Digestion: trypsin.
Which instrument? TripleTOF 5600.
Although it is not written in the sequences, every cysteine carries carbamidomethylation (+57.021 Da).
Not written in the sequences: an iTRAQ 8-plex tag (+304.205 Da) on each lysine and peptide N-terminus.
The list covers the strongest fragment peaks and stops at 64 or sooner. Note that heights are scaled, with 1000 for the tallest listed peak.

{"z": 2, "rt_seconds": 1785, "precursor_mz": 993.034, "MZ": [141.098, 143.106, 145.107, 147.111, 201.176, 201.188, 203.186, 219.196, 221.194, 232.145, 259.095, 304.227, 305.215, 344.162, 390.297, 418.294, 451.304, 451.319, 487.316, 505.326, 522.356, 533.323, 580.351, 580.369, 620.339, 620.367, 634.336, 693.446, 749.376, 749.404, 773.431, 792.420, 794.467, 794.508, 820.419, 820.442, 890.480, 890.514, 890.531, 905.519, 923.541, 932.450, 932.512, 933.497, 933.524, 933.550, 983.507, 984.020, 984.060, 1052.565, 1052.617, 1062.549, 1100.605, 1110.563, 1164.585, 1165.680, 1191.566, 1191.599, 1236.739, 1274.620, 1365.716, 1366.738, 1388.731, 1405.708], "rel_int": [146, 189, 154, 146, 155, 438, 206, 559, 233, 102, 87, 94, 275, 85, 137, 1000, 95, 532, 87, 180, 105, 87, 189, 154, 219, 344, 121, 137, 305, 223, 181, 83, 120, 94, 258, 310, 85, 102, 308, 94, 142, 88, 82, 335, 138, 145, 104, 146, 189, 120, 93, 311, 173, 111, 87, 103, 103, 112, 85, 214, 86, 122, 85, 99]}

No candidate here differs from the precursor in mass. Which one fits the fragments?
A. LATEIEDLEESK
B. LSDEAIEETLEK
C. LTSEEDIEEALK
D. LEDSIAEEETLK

The answer is B, LSDEAIEETLEK.

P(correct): 99%
Marked peaks: 451.319 [y1+]; 580.369 [y2+]; 693.446 [y3+]; 794.508 [y4+]; 923.541 [y5+]; 1052.565 [y6+]; 1165.680 [y7+]; 1365.716 [y9+]; 418.294 [b1+]; 505.326 [b2+]; 620.367 [b3+]; 749.404 [b4+]; 820.442 [b5+]; 933.524 [b6+]; 1062.549 [b7+]; 1191.599 [b8+]; 905.519 [y5-H2O+]; 487.316 [b2-H2O+]; 1274.620 [b9-H2O+]; 390.297 [a1+]; 984.060 [precursor-H2O++]; 259.095 [int EE]; 305.215 [intact tag]